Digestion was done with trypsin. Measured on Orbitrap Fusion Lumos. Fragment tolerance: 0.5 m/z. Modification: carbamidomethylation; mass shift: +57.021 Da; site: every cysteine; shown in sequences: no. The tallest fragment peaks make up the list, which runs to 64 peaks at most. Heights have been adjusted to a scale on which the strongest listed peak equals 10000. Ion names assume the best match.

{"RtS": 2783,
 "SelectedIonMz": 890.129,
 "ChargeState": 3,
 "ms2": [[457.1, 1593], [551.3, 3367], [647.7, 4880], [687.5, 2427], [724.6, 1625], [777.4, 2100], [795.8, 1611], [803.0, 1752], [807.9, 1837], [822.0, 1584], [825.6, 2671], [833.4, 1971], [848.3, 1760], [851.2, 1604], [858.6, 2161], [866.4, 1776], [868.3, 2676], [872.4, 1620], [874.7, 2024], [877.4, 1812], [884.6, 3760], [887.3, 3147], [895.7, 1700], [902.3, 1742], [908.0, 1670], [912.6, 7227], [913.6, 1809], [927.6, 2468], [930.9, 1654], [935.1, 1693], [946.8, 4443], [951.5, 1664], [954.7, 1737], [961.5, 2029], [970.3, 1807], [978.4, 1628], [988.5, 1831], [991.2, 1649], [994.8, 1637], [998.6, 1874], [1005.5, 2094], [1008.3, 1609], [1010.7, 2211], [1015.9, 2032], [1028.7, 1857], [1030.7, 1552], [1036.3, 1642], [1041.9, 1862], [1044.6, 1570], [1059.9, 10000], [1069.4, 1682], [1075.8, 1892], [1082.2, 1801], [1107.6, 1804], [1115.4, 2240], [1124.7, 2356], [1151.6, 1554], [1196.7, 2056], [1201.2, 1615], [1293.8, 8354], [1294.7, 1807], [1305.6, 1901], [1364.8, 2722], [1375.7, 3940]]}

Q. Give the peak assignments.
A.
| m/z | ion |
|---|---|
| 687.5 | y6 |
| 912.6 | y8 |
| 1196.7 | y12 |
| 1293.8 | y13 |
| 647.7 | y13^2 |
| 1364.8 | y14 |
| 946.8 | y19^2 |
| 1059.9 | y21^2 |
| 551.3 | b5 |
| 777.4 | b7 |
| 961.5 | b9 |
| 1375.7 | b13 |
| 927.6 | b19^2 |
| 913.6 | y8 M+1 |
| 1294.7 | y13 M+1 |

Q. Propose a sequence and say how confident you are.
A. AVNHEPEPSTLEAPGGGIPKSPSQLR (0.99)

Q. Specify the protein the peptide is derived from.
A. Myc box-dependent-interacting protein 1 isoform X1 (BIN1, A0ABM5F7G4), residues 325 to 350.

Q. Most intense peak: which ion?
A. That's y21^2 at m/z 1059.9, in other words the last 21 residues (PEPSTLEAPGGGIPKSPSQLR), charge 2+.

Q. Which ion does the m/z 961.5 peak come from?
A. The m/z 961.5 peak is b9, meaning the first 9 residues (AVNHEPEPS), charge 1+.